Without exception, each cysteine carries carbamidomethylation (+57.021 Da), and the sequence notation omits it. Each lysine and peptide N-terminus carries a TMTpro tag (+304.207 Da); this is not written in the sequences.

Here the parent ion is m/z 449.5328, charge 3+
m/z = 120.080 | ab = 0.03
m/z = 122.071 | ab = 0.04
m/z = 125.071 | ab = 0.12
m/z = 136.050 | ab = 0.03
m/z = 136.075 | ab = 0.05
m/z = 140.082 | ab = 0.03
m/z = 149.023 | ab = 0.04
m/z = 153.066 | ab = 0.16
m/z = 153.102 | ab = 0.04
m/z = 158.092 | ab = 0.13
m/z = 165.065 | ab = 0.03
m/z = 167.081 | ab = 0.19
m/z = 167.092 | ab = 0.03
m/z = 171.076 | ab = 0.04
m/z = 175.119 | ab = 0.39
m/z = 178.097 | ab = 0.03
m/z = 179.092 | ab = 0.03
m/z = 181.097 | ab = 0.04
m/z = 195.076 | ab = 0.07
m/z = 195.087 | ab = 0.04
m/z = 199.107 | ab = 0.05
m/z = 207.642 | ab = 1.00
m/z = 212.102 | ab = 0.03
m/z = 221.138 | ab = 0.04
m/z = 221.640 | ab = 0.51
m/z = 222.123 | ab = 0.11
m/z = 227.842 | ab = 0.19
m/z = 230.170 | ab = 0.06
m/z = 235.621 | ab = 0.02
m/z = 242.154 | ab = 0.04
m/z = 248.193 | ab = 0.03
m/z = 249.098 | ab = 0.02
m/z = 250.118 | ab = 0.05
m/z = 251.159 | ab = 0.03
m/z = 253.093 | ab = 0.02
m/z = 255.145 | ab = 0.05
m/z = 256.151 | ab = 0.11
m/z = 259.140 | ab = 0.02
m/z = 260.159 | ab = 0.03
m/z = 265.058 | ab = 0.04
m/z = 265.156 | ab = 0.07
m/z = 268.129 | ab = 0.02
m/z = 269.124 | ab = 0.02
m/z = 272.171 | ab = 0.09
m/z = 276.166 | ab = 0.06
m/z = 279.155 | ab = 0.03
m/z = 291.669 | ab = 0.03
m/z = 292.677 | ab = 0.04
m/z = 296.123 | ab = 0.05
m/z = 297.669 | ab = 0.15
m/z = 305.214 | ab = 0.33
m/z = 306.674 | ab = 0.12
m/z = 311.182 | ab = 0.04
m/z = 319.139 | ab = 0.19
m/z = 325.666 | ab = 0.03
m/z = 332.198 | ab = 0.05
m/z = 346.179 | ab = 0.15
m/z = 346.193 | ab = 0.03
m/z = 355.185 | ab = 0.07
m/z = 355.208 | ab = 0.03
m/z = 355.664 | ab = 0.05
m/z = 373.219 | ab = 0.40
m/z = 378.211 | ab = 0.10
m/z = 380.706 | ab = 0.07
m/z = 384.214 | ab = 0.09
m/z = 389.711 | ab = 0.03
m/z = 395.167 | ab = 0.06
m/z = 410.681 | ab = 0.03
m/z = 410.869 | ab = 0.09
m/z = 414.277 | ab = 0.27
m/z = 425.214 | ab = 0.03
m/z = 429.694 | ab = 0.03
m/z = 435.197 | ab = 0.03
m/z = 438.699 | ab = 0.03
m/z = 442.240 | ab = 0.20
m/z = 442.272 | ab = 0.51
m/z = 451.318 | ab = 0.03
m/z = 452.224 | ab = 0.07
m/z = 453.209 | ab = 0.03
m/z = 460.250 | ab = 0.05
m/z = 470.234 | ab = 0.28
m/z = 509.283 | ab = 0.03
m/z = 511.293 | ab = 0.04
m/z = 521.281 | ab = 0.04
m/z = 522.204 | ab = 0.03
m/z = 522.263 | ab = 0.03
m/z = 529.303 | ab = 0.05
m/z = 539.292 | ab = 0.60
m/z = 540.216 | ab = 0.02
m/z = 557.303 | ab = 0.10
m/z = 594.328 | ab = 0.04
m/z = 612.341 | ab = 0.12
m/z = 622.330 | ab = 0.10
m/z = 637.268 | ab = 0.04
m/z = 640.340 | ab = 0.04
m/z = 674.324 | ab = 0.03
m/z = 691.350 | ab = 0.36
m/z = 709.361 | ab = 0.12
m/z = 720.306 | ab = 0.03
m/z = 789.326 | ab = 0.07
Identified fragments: 175.12 y_1 +R | 276.17 y_2 +T | 373.22 y_3 +P | 540.22 y_4 +S[Phospho] | 637.27 y_5 +P | 319.14 y_5++ | 442.27 b_1 +H | 221.64 b_1++ | 529.30 b_2 +S | 265.16 b_2++ | 355.66 b_3++ +T[Phospho] | 158.09 y_1-NH3 | 259.14 y_2-NH3 | 355.21 y_3-H2O | 442.24 y_4-H3PO4 | 522.20 y_4-H2O | 539.29 y_5-H3PO4 | 720.31 y_6-H3PO4 | 511.29 b_2-H2O | 256.15 b_2-H2O++ | 612.34 b_3-H3PO4 | 306.67 b_3-H3PO4++ | 438.70 b_5-H3PO4++ | 414.28 a_1 | 181.10 int. PT-H2O | 199.11 int. PT | 265.06 int. PS[Phospho] | 305.21 intact tag
Shortlist:
- HST[Phospho]PS[Phospho]PTR [0.90]
- HS[Phospho]TPS[Phospho]PTR [0.05]
Explained intensity: 45%
Cleavages seen: 7 of 7
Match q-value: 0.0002
Protein: E3 SUMO-protein ligase RanBP2 (RANBP2, P49792)
Residues: 777-784
Species: Homo sapiens
Residues whose order the peaks leave open: none

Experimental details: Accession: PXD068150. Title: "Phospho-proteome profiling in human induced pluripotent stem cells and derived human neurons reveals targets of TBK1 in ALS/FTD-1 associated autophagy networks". Material from Homo sapiens was analysed. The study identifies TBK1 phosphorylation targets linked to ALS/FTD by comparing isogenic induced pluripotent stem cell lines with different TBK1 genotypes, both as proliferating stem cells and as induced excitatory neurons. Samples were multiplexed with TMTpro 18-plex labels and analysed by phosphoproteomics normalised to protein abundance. Experimental condition: method: TMTpro 18-plex, Orbitrap HCD MS2. Proteolysis: trypsin. For these spectra the fragmentation method was HCD.